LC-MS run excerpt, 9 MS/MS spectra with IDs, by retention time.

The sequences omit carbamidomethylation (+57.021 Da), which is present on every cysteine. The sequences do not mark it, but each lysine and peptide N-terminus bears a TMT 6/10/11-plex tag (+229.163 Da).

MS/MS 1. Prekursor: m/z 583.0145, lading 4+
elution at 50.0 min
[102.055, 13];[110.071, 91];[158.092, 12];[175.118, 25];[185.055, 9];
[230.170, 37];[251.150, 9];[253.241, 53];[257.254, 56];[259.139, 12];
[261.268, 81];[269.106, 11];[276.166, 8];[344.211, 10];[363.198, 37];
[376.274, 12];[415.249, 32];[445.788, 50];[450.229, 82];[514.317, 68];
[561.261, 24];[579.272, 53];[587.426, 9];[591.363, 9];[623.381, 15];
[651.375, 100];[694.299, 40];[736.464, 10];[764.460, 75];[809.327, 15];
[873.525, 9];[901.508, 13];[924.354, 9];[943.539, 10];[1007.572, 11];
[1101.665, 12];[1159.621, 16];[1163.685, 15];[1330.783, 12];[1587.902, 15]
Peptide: NAVHIHMSDGNDDDESSTR, confident, 99%
Cleavages seen: 13 of 18; Measured neutral mass: 2328.029 Da; Order not fixed by the main ion series: H6-N11
Ion assignments:
E immonium 102.055
H immonium 110.071
y(1)-NH3 158.092
y(1) 175.118
whole tag 230.170
int HI 251.150
y(2)-NH3 259.139
int HM 269.106
y(2) 276.166
b(1) 344.211
y(3) 363.198
b(2) 415.249
y(4) 450.229
b(3) 514.317
y(5)-H2O 561.261
y(5) 579.272
a(4) 623.381
b(4) 651.375
y(6) 694.299
a(5) 736.464
b(5) 764.460
y(7) 809.327
y(8) 924.354

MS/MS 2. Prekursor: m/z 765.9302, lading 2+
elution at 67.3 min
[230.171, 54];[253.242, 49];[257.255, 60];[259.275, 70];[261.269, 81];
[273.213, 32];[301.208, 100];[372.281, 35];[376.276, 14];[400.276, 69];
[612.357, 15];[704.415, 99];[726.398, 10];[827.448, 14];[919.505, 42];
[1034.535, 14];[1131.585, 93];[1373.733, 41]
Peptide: AVPDGGTPGSSK, confident, 99%
Cleavages seen: 7 of 11; Measured neutral mass: 1529.846 Da; Order not fixed by the main ion series: P8-S11
Ion assignments:
whole tag 230.171
a(1) 273.213
b(1) 301.208
a(2) 372.281
y(1) 376.276
b(2) 400.276
b(4) 612.357
y(5) 704.415
b(6) 726.398
b(7) 827.448
y(8) 919.505
y(9) 1034.535
y(10) 1131.585

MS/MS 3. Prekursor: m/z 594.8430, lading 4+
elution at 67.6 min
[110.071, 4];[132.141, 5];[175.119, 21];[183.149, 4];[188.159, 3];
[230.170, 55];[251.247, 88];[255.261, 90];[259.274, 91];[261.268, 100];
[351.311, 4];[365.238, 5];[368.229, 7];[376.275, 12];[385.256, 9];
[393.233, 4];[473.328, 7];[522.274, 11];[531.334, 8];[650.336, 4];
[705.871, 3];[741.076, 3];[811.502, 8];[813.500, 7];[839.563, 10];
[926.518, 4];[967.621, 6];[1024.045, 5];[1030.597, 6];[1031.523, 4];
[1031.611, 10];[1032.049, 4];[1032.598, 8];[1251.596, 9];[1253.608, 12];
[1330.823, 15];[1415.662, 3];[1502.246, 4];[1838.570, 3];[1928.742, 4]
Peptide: YEQTKGEDQPKPLR, fairly confident, 90%
Cleavages seen: 8 of 13; Measured neutral mass: 2375.343 Da; Order not fixed by the main ion series: K5-D8, P10-K11, P12-L13
Ion assignments:
y(1) 175.119
whole tag 230.170
a(1) 365.238
y(3)-NH3 368.229
y(3) 385.256
b(1) 393.233
b(2) 522.274
b(3) 650.336
y(10)++ 813.500
y(5) 839.563
y(6) 967.621

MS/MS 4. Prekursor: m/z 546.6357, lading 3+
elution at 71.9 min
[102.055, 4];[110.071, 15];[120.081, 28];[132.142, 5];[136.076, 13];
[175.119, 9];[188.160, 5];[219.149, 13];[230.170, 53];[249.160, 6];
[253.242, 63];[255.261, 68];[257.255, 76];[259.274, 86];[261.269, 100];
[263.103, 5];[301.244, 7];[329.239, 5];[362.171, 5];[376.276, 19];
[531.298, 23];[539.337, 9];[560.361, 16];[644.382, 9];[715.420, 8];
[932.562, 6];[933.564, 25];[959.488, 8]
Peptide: VSDLAEDM[Oxidation]KR, fairly confident, 90%
Cleavages seen: 6 of 9; Measured neutral mass: 1636.885 Da; Order not fixed by the main ion series: S2-D3, E6-D7, M8-K9
Ion assignments:
E immonium 102.055
y(1) 175.119
whole tag 230.170
a(1) 301.244
b(1) 329.239
b(3) 531.298
b(4) 644.382
b(5) 715.420
b(7) 959.488

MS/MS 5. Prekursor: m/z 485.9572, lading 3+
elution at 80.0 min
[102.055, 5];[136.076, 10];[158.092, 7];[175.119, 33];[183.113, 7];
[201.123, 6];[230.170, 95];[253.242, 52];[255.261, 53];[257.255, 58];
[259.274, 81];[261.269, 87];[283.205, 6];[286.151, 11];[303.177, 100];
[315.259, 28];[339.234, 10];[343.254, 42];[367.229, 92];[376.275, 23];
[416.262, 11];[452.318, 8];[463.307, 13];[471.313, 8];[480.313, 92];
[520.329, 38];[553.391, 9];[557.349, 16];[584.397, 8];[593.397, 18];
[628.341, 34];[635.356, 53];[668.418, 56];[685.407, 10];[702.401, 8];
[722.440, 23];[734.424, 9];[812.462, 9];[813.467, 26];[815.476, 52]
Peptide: HLIEVDGSK, confident, 99%
Cleavages seen: 8 of 8; Measured neutral mass: 1454.850 Da; Order not fixed by the main ion series: none
Ion assignments:
E immonium 102.055
whole tag 230.170
a(1) 339.234
b(1) 367.229
y(1) 376.275
a(2) 452.318
y(2) 463.307
b(2) 480.313
y(3) 520.329
b(3) 593.397
y(4) 635.356
b(4) 722.440
y(5) 734.424

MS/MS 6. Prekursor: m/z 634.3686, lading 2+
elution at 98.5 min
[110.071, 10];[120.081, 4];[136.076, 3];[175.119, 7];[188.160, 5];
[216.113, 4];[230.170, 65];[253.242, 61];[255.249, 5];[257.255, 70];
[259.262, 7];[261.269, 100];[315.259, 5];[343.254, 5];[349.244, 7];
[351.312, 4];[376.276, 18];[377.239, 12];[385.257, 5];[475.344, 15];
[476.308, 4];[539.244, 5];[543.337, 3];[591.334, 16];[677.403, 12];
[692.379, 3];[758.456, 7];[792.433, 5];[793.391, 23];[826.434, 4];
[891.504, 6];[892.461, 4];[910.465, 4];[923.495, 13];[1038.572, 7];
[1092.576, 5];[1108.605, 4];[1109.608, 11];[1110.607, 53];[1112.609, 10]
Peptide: FVDSDVK, confident, 99%
Cleavages seen: 5 of 6; Measured neutral mass: 1266.723 Da; Order not fixed by the main ion series: S4-D5
Ion assignments:
F immonium 120.081
whole tag 230.170
a(1) 349.244
y(1) 376.276
b(1) 377.239
y(2) 475.344
b(2) 476.308
b(3) 591.334
y(4) 677.403
y(5) 792.433
b(5) 793.391
y(6) 891.504
b(6) 892.461

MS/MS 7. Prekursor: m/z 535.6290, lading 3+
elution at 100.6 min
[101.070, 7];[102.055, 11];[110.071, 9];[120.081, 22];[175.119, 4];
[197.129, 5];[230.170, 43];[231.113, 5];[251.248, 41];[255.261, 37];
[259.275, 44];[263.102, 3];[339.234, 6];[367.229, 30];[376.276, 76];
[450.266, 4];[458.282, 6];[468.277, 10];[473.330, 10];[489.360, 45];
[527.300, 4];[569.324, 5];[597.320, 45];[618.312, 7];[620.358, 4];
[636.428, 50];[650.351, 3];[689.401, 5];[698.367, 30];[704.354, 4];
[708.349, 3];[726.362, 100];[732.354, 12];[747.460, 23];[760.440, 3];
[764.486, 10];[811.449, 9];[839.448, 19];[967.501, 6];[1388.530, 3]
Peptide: LDCNIASEPK, confident, 99%
Cleavages seen: 7 of 9; Measured neutral mass: 1603.865 Da; Order not fixed by the main ion series: L1-D2, S7-E8
Ion assignments:
E immonium 102.055
whole tag 230.170
y(1) 376.276
b(2) 458.282
y(2) 473.330
b(3) 618.312
y(4) 689.401
b(4) 732.354
y(5) 760.440
Probable co-eluting peptide: HTEEIQFLK (3+, m/z 534.98): b(2) 468.277, y(2) 489.360, b(3) 597.320, y(3) 636.428, b(4) 726.362, y(4) 764.486, b(5) 839.448, b(6) 967.501

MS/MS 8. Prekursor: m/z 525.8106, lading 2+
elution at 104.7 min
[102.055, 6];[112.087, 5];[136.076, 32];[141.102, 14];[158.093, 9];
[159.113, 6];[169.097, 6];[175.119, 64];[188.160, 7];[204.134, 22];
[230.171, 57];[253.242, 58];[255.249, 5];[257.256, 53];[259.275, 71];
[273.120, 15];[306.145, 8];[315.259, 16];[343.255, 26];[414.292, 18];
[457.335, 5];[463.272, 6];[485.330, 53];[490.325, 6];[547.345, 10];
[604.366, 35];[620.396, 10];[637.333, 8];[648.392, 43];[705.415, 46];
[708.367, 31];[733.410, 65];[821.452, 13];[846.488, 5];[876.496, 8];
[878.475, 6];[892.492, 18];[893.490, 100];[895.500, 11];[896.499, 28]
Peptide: LAAYIDR, confident, 98%
Cleavages seen: 5 of 6; Measured neutral mass: 1049.607 Da; Order not fixed by the main ion series: I5-D6
Ion assignments:
R-NH3 immonium 112.087
Y immonium 136.076
y(1)-NH3 158.093
y(1) 175.119
whole tag 230.171
y(2)-NH3 273.120
int AAY 306.145
a(1) 315.259
b(1) 343.255
b(2) 414.292
a(3) 457.335
b(3) 485.330
a(4) 620.396
y(5) 637.333
b(4) 648.392
y(6) 708.367
b(6) 876.496

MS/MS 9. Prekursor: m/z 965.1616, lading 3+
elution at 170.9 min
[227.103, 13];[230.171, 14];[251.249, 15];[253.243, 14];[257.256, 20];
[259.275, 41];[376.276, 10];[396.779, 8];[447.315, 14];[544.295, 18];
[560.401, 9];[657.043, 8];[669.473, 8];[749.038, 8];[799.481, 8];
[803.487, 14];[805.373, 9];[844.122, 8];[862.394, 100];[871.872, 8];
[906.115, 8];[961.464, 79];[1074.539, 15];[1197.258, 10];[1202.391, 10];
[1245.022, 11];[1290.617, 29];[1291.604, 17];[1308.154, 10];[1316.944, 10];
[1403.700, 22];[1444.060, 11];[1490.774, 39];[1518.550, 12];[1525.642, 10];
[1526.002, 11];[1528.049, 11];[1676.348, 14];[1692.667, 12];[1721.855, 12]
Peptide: AAGDTCGVLSEIPETTGAMNEIAK, fairly confident, 90%
Cleavages seen: 11 of 23; Measured neutral mass: 2892.463 Da; Order not fixed by the main ion series: A1-D4, T5-C6, S10-E11, P13-M19, N20-E21
Ion assignments:
int PE 227.103
whole tag 230.171
y(1) 376.276
y(2) 447.315
b(4) 544.295
y(3) 560.401
y(5) 803.487
b(6) 805.373
b(7) 862.394
b(8) 961.464
b(9) 1074.539
b(11) 1290.617
b(12) 1403.700
y(12) 1490.774

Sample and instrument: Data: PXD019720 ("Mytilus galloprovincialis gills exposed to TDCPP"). The sample material stems from Mytilus galloprovincialis. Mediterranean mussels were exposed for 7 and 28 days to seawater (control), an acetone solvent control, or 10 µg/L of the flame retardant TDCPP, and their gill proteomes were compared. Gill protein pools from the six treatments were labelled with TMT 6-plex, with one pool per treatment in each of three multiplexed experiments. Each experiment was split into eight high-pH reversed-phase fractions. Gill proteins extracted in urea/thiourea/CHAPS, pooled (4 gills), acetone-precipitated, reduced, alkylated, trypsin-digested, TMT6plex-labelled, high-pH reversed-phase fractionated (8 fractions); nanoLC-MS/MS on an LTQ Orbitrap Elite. Sample details: run type: fraction series; material: gills; mixed conditions: control, solvent control (acetone) and TDCPP 10 µg/L at 7 and 28 days; extract: high pH reversed-phase peptide fraction; fraction: fraction 4. Peptides were generated by digestion with trypsin. The experiment used LTQ Orbitrap Elite as its mass spectrometer.